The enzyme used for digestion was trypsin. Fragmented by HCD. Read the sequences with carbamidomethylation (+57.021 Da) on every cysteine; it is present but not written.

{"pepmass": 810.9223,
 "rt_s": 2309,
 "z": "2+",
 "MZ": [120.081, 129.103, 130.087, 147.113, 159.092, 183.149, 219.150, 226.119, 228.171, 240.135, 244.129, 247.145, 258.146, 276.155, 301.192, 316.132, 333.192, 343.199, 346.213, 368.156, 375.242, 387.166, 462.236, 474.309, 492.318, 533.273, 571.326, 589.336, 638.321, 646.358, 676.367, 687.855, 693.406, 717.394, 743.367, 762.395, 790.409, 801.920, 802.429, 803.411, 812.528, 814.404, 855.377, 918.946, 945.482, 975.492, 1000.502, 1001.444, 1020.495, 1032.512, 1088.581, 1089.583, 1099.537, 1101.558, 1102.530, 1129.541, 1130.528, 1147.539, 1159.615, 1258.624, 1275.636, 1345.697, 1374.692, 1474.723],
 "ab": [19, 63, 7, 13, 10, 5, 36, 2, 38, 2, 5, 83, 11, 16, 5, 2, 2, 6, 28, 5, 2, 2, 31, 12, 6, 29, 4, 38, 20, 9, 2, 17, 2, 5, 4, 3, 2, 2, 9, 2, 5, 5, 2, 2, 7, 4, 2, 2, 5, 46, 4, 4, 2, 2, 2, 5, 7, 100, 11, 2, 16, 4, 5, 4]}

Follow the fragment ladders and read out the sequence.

The precursor ion at m/z 810.9223 carries charge 2+, so its neutral mass is 1619.830 Da.

Series: y; read from: C-terminus; start: water plus a proton (19.018):
y1 147.113: +128.095 = K
y2 276.155: +129.042 = E
y3 462.236: +186.081 = W
y4 533.273: +71.037 = A
y5 646.358: +113.085 = L/I
y6 717.394: +71.036 = A
y8 945.482: +228.088 = possibly M + P, or N + N
y9 1032.512: +87.030 = S
y10 1147.539: +115.027 = a mass that would fit D
y11 1275.636: +128.097 = K
y12 1374.692: +99.056 = V
Step from the last y ion to MH+: 246.15 = possibly F + V

b series (read from the N-terminus; start 1.007, a proton):
b2 247.145: +246.138 = possibly F + V
b3 346.213: +99.068 = V
b4 474.309: +128.096 = K
b5 589.336: +115.027 = a mass that would fit D
b6 676.367: +87.031 = S
b7 790.409: +114.042 = N
b9 975.492: +185.083 = possibly A + N, or G + Q
b10 1088.581: +113.089 = L/I
b11 1159.615: +71.034 = A
b12 1345.697: +186.082 = W
b13 1474.723: +129.026 = E
From the final b ion to the full peptide (MH+, water subtracted): 128.10 = K

From b 790.409, y 717.394 and the neutral mass: 114.04 = N

Combined: (246.138 Da)VK(115.027 Da)SNNALAWEK. These steps give only the mass of each gap. Read L as L or I.

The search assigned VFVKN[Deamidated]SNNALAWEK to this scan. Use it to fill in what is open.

The gap of 246.138 is VF, calculated 246.137.
The gap of 115.027 is N[Deamidated], calculated 115.027.
The peptide's calculated mass is 1619.831 Da.

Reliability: 0.99
Labelled peaks:
y1 +K 147.11
y2 +E 276.16
y3 +W 462.24
y4 +A 533.27
y5 +L 646.36
y6 +A 717.39
y8 +NN 945.48
y9 +S 1032.51
y10 +N[Deamidated] 1147.54
y11 +K 1275.64
y11++ 638.32
y12 +V 1374.69
y12++ 687.86
b2 +VF 247.15
b3 +V 346.21
b4 +K 474.31
b5 +N[Deamidated] 589.34
b6 +S 676.37
b7 +N 790.41
b9 +NA 975.49
b10 +L 1088.58
b11 +A 1159.62
b12 +W 1345.70
b13 +E 1474.72
y1-H2O 129.10
y1-NH3 130.09
y2-H2O 258.15
y7-NH3 814.40
b5-H2O 571.33
a2 219.15
prec-H2O++ 801.92
int. VK 228.17
int. KN[Deamidated] 244.13
int. WE 316.13
int. VKN[Deamidated] 343.20
int. FVK 375.24
int. AWE 387.17
immonium F 120.08
immonium W 159.09
b10 isotope 1089.58